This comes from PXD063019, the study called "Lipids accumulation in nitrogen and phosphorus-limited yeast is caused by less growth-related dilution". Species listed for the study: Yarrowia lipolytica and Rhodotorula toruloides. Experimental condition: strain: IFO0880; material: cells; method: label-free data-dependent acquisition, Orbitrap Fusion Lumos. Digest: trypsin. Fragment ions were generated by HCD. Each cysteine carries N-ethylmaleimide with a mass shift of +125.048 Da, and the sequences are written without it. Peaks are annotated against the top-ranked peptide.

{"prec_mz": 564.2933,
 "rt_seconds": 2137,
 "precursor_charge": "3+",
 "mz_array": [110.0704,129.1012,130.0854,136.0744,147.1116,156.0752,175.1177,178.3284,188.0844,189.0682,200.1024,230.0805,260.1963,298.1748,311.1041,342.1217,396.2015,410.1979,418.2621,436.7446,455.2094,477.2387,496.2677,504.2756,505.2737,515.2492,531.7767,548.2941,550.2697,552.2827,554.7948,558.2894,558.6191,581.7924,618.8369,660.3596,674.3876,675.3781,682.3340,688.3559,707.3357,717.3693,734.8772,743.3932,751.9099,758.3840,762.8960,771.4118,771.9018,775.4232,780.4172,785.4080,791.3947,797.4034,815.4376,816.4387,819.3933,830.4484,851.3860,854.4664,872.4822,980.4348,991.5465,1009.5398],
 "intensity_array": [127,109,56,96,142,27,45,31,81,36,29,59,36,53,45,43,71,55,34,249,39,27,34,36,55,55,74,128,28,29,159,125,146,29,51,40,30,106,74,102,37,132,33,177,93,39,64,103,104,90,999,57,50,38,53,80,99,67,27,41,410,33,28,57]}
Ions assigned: y1 +K 147.1116; y2 +L 260.1963; y4 +GT 418.2621; y6 +QQ 674.3876; y7 +T 775.4232; y8 +P 872.4822; y8^2+ 436.7446; y9 +H 1009.5398; y9^2+ 505.2737; y11^2+ +LN 618.8369; y12^2+ +L 675.3781; b3 +M[+15.9949]GH 342.1217; b4 +L 455.2094; b6 +LN 682.3340; b7 +H 819.3933; b7^2+ 410.1979; y1-H2O 129.1012; y1-NH3 130.0854; y8-H2O 854.4664; y9-H2O^2+ 496.2677; b13-H2O^2+ 707.3357; a7 791.3947; precursor-H2O^3+ 558.2894; precursor-NH3^3+ 558.6191; immonium H 110.0704
Top candidate: M[+15.9949]GHLLNHPTQQGTLK, probability 0.90 / MGH[+15.9949]LLNHPTQQGTLK, probability 0.10
Localization is not certain.
Elemental formula: C72H119N23O22S
Theoretical neutral mass: 1689.8621 Da
Precursor error: -2.4 ppm
Intensity explained: 40%
Cleavages seen: 9 of 14
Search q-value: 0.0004
Source protein: GTP cyclohydrolase II (FGENESH: predicted gene_2.563, A0A0K3C9F8)
Measured neutral mass: 1689.858 Da